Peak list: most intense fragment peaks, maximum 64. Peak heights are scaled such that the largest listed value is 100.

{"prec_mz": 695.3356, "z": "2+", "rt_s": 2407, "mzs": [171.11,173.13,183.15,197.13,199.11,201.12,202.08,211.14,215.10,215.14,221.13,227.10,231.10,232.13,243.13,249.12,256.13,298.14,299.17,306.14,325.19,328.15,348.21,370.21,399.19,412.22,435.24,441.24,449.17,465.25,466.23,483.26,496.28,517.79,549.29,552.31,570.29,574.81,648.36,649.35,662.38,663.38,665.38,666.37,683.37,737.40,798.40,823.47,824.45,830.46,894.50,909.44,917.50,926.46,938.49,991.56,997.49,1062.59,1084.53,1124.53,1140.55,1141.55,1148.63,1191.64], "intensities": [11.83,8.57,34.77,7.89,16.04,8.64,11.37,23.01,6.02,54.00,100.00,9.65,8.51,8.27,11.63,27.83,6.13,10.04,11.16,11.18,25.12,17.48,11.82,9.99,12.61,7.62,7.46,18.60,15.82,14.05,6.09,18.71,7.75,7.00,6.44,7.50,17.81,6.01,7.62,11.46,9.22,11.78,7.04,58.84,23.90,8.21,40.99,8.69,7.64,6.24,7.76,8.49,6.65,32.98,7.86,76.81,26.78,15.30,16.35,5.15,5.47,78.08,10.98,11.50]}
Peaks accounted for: 299.17 y3; 370.21 y4; 441.24 y5; 570.29 y6; 683.37 y7; 798.40 y8; 926.46 y9; 997.49 y10; 1084.53 y11; 1141.55 y12; 249.12 b2; 306.14 b3; 909.44 y9-NH3; 1124.53 y12-NH3; 221.13 a2
Candidate peptides:
1. TFGSAQDLEAAGGR[Label:13C(6)15N(4)], 0.99
Modified residues: a heavy SILAC label on R14; Calculated monoisotopic mass: 1388.6560 Da; Bond coverage: 10 of 13; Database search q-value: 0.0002; Protein: Zinc finger protein 324A (ZNF324, O75467); Position in protein: 206-219; Taxon: Homo sapiens; Measured neutral mass: 1388.657 Da

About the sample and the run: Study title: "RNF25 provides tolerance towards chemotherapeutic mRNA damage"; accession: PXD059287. The sample was prepared from Homo sapiens. SILAC HAP1 lysates (RIPA, 500 mM NaCl, sonication) pooled 1:1:1, acetone precipitated, trypsin digested; diGly antibody or TiO2 enrichment, SCX fractionation, StageTips; nanoLC C18 55 cm, DDA top15 HCD on Orbitrap. Sample conditions: strain: HAP1; material: cells; dose: 5 µM; time: 4 hours; extract: diGly (ubiquitin remnant) peptide enrichment. The sample was digested using trypsin. Acquired on Q Exactive Plus with HCD.